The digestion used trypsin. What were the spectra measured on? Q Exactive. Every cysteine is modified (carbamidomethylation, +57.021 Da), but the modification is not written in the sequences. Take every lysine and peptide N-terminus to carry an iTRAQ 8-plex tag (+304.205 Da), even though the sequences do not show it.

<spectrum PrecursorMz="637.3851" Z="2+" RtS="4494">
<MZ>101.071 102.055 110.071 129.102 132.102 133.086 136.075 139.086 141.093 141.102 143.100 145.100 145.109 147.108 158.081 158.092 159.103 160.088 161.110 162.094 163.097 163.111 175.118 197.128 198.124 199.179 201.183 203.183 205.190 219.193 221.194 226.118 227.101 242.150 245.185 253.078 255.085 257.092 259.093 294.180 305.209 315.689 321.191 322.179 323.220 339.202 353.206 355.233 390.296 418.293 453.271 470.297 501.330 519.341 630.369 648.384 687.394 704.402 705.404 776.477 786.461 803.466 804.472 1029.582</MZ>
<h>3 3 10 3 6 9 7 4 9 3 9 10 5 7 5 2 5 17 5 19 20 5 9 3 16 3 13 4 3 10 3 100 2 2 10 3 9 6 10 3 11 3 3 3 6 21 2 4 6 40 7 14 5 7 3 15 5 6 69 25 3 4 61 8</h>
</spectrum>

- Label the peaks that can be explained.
  132.10: y1 +L
245.19: y2 +L
470.30: y4 +PQ
418.29: b1 +I
519.34: b2 +T
648.38: b3 +E
705.40: b4 +G
804.47: b5 +V
1029.58: b7 +PQ
355.23: y3-H2O
453.27: y4-NH3
501.33: b2-H2O
630.37: b3-H2O
687.39: b4-H2O
786.46: b5-H2O
390.30: a1
776.48: a5
339.20: internal-PQL
101.07: immonium Q
102.06: immonium E
305.21: whole tag

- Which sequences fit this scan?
  ITEGVPQLL
Assignment confidence: high, 99%

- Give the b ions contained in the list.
  b1, b2, b3, b4, b5 and b7.

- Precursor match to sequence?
  The calculated m/z is 637.3871, so the error is -3.1 ppm.

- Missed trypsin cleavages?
  No.

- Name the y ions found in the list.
  y1, y2 and y4.